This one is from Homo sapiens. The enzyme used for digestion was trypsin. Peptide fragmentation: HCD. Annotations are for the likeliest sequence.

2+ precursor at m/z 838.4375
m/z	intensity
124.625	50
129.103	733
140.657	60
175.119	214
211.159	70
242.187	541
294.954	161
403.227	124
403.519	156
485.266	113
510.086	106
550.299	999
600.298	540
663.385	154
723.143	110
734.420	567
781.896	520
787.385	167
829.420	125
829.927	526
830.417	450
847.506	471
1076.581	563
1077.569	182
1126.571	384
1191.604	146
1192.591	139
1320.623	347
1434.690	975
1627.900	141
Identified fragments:
- y1, 175.12
- b2, 242.19
- y3, 403.23
- y4, 550.30
- b5, 600.30
- y5, 663.39
- y6, 734.42
- y13^2, 781.90
- prec-NH3^2, 829.93
- y7, 847.51
- y9, 1076.58
- b10, 1126.57
- y10, 1191.60
- y12, 1434.69
Ranking:
- LKNEDNDIAIFIDR | high
Modifications: none
Molecular formula: C73H118N20O25
Theoretical neutral mass: 1674.8577 Da
Mass error: +1.6 ppm
Backbone bonds with an ion: 10 of 13
Taxon: Homo sapiens
Measured neutral mass: 1674.860 Da